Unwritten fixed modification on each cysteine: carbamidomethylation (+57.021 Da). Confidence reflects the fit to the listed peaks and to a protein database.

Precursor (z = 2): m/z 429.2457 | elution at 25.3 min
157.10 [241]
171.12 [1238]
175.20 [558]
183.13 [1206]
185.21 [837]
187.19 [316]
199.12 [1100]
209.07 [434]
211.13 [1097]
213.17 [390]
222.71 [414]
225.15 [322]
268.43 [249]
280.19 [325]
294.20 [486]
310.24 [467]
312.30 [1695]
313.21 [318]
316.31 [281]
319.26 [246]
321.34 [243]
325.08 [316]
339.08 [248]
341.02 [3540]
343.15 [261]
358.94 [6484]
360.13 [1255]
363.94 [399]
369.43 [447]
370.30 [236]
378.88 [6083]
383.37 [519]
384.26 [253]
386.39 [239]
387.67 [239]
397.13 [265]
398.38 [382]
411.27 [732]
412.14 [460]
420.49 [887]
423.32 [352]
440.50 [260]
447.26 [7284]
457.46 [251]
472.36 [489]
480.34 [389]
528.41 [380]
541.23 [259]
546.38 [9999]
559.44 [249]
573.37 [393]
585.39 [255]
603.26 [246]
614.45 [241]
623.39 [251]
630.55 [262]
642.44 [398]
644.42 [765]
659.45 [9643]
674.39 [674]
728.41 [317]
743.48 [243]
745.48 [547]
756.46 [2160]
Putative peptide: TPLVSGQR
Confidence in the match: 99%
Elemental formula: C36H64N12O12; Precursor error: +0.2 ppm; Cleavages seen: 5 of 7; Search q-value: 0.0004; Observed mass: 856.477 Da
Fragment assignments:
  175.20 y1
  447.26 y4
  546.38 y5
  659.45 y6
  756.46 y7
  378.88 y7^2+
  199.12 b2
  312.30 b3
  411.27 b4
  157.10 y1-18
  343.15 y3-17
  528.41 y5-18
  294.20 b3-18
  480.34 b5-18
  171.12 a2
  420.49 parent-18^2+

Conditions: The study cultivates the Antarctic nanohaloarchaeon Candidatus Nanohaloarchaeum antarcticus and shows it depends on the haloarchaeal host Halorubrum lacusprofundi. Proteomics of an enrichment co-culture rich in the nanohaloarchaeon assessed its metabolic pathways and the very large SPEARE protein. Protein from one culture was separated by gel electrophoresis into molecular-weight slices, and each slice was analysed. Conditions of this sample: run type: fraction series; organism: Candidatus Nanohaloarchaeum antarcticus with Halorubrum lacusprofundi (enrichment co-culture); material: cells (whole cell protein extract); extract: SDS-PAGE gel slice, in-gel trypsin digest; fraction: gel slice 95-175 kDa. Protein cleavage by trypsin. The instrument in this experiment was Orbitrap Fusion Lumos. Fragment tolerance: 0.5 m/z.